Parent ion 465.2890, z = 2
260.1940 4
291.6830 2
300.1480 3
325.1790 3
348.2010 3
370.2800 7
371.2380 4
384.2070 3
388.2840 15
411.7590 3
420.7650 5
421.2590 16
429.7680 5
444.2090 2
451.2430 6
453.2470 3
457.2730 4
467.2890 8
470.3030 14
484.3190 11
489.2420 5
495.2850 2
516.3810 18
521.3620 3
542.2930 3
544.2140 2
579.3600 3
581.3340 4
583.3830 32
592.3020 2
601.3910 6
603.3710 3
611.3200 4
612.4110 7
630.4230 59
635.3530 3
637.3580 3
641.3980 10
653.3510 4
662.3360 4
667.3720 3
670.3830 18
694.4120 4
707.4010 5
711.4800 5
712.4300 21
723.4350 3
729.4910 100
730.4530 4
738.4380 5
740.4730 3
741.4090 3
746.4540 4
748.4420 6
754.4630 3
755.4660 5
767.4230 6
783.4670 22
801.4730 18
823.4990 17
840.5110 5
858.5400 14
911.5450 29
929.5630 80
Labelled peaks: y2 +LK = 260.1940 | y3 +K = 388.2840 | y4 +K = 516.3810 | y5 +N = 630.4230 | y6 +V = 729.4910 | y7 +E = 858.5400 | y7^2+ = 429.7680 | b3 +AEV = 300.1480 | b5 +NK = 542.2930 | b6 +K = 670.3830 | b7 +L = 783.4670 | y3-H2O = 370.2800 | y7-H2O = 840.5110 | y7-H2O^2+ = 420.7650 | y7-NH3^2+ = 421.2590 | b6-NH3 = 653.3510 | a7 = 755.4660 | precursor = 929.5630 | internal NKK = 371.2380 | internal VNKK = 470.3030 | internal NKKL = 484.3190
Interpretation: AEVNKKLK
Posterior probability: 99%
Competing matches: nothing close
Formula: C41H76N12O12 | Bonds covered: 7 of 7 | From protein: Mediator of RNA polymerase II transcription subunit 30 (MED30, Q96HR3) | Order not shown by the fragments: none

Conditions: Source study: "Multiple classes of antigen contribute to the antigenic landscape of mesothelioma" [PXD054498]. The sample was taken from Homo sapiens. Recorded for this sample: material: pleural effusion cells; clinical group: epithelioid malignant pleural mesothelioma; extract: HLA class I peptides (W6/32 immunoprecipitation). No protease step here; the peptides were measured undigested. Acquired on Bruker Daltonics timsTOF series.